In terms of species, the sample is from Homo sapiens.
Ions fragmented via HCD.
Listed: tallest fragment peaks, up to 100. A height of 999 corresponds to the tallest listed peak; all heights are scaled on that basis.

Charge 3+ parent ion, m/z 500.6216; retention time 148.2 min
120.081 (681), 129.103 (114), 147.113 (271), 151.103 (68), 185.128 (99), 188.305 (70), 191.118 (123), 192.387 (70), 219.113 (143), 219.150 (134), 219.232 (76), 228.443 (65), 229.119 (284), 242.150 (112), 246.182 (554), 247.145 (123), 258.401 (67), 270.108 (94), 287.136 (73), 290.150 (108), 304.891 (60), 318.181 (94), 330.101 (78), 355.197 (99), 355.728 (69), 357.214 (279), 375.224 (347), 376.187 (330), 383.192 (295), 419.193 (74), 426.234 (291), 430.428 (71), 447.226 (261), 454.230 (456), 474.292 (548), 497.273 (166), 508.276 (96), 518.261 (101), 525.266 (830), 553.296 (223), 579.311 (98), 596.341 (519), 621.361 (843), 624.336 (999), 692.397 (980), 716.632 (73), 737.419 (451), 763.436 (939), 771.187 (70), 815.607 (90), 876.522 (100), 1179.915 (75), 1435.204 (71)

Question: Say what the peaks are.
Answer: y1 147.113 | y2 246.182 | y3 375.224 | y4 474.292 | y5 621.361 | y6 692.397 | y7 763.436 | y8 876.522 | b5 454.230 | b6 525.266 | b7 624.336 | b8 737.419 | y1-H2O 129.103 | y3-H2O 357.214 | a5 426.234 | a6 497.273 | a7 596.341 | internal LA 185.128 | internal AF-CO 191.118 | internal AF 219.113 | internal FV-CO 219.150 | internal VE 229.119 | internal GLA 242.150 | internal FV 247.145 | internal PDG 270.108 | internal AAF 290.150 | internal AFV 318.181 | internal FVE 376.187 | internal PDGL 383.192 | internal AFVE 447.226 | internal PDGLAV 553.296 | imm(F) 120.081

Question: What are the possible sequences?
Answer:
  APDGLAVLAAFVEVK (secure)